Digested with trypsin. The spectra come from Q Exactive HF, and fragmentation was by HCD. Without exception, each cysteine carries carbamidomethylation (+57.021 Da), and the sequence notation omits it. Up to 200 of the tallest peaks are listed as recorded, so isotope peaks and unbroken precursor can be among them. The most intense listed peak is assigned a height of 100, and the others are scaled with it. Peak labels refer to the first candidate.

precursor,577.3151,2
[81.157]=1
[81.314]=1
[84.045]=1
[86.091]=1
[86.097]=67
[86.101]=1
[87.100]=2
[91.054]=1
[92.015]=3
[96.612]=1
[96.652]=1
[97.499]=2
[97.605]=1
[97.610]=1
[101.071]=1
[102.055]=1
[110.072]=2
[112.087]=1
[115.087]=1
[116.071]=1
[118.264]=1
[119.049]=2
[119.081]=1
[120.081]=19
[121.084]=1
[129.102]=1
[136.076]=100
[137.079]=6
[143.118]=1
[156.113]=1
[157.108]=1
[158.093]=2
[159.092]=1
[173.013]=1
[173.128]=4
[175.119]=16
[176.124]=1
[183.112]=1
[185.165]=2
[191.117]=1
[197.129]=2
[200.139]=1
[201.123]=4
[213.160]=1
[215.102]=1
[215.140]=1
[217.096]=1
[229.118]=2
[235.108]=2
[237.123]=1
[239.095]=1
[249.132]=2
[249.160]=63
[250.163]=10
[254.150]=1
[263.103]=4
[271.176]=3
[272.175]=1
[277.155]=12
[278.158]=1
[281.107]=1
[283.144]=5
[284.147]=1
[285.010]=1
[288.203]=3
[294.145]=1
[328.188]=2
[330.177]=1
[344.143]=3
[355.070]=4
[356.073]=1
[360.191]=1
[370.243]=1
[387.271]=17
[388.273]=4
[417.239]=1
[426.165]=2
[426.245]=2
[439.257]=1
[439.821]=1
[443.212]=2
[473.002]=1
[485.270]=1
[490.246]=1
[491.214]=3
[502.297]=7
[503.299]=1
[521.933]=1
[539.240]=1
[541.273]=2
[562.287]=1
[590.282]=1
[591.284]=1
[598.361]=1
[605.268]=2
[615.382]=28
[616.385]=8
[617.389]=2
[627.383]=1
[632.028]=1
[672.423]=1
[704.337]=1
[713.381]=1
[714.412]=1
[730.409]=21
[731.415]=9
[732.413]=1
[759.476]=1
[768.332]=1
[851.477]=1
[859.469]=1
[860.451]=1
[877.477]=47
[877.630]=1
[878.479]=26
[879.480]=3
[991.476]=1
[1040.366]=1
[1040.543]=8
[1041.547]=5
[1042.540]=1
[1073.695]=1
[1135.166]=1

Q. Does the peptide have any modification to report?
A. No modification to report.

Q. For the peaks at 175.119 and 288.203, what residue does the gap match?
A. The spacing of 113.084 matches leucine or isoleucine (L/I), whose residue mass is 113.084.

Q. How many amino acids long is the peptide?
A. Residue count: 9.

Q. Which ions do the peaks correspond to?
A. immonium L/I (86.097), immonium L/I iso1 (87.100), immonium R-NH3 (112.087), immonium F (120.081), immonium F iso1 (121.084), immonium Y (136.076), immonium Y iso1 (137.079), y1-H2O (157.108), y1-NH3 (158.093), y1 (175.119), y1 iso1 (176.124), int. VI-CO (185.165), int. DL-CO (201.123), int. VI (213.160), int. DV (215.102), int. DL (229.118), int. FD-CO (235.108), a2 (249.160), a2 iso1 (250.163), int. FD (263.103), y2-NH3 (271.176), b2 (277.155), b2 iso1 (278.158), y2 (288.203), int. LDV (328.188), int. DLD (344.143), y3-NH3 (370.243), y3 (387.271), y3 iso1 (388.273), int. YFD (426.165), int. DLDV (443.212), y4-NH3 (485.270), int. FDLD (491.214), y4 (502.297), y4 iso1 (503.299), y5-NH3 (598.361), y5 (615.382), y5 iso1 (616.385), y5 iso2 (617.389), y6-NH3 (713.381), y6 (730.409), y6 iso1 (731.415), y6 iso2 (732.413), y7-H2O (859.469), y7-NH3 (860.451), y7 (877.477), y7 iso1 (878.479), y7 iso2 (879.480), y8 (1040.543), y8 iso1 (1041.547)

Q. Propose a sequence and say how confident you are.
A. LYFDLDVIR (prob. 99%)

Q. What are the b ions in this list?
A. b2.

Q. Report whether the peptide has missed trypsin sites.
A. There are none.

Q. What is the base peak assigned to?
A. Identity of m/z 136.076: immonium Y - the immonium ion of tyrosine.